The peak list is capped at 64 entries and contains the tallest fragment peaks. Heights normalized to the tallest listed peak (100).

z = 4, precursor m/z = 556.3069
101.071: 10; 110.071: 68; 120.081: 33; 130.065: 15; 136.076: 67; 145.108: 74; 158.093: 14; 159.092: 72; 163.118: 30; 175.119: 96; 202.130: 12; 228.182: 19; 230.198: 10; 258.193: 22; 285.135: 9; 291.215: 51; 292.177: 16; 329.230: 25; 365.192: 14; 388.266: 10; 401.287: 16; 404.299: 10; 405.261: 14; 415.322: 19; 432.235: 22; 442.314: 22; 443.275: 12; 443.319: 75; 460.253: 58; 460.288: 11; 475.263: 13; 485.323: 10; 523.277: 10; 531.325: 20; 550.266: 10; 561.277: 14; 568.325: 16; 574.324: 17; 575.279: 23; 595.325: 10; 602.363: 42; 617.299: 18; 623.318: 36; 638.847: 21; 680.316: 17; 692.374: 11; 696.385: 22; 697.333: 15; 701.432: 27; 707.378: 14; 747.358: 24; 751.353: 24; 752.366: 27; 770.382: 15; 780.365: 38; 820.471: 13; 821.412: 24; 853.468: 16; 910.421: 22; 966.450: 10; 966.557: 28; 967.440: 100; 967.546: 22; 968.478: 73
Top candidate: (itraq4)-FLYQLHETEK(itraq4)EDLIR
Confidence: 99%
PTMs: an iTRAQ 4-plex tag on the N-terminus and an iTRAQ 4-plex tag on K10; Precursor error: -0.1 ppm; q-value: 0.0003; Measured neutral mass: 2221.198 Da; Stretches of unproven order: T8-D12
Assigned peaks: 175.12 [y(1)], 145.11 [cleaved tag], 110.07 [imm(H)], 136.08 [imm(Y)], 120.08 [imm(F)], 696.39 [b(4)], 638.85 [y(9)(2+)], 574.32 [y(8)(2+)], 292.18 [b(1)], 568.33 [b(3)], 401.29 [y(3)], 158.09 [y(1)-NH3], 707.38 [y(10)(2+)], 405.26 [b(2)], 101.07 [imm(Q)]

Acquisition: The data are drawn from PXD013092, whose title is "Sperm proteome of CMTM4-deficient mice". Organism of origin: Mus musculus. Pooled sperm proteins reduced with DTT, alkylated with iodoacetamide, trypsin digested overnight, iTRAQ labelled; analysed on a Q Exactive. Conditions of this sample: material: sperm; itraq mix: Cmtm4 knockout and wild type. enzyme=trypsin. Instrument of acquisition: Q Exactive.